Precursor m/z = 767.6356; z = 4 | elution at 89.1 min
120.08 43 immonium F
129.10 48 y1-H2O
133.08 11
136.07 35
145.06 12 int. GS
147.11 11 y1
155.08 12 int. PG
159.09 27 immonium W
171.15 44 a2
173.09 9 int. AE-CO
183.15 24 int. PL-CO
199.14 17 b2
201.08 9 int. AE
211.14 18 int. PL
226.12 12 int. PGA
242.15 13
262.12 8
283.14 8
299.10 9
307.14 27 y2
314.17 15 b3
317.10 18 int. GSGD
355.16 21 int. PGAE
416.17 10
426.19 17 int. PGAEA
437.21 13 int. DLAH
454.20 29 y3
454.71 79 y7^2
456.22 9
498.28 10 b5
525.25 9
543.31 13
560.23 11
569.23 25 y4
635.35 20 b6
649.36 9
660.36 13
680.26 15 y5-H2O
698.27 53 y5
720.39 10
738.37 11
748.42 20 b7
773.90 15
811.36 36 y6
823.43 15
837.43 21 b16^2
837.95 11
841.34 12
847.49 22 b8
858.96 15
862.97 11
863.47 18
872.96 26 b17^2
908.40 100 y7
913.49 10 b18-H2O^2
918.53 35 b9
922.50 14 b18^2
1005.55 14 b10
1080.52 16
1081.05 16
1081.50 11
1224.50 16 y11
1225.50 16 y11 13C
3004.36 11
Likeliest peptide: VVDLAHLVASKWPGAEAVGSGDPLEDFC(cam)K
Confidence: 0.99
Calculated mass: 3066.5121 Da; Cleavages seen: 18 of 28; Precursor neutral mass: 3066.513 Da; Order not fixed by the main ion series: L4-A5, K11-E16, G19-D22

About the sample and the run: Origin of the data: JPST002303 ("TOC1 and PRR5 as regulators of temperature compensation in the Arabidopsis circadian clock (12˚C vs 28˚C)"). organism=Arabidopsis thaliana. Digest: trypsin. Instrument: Orbitrap Exploris 480, HCD.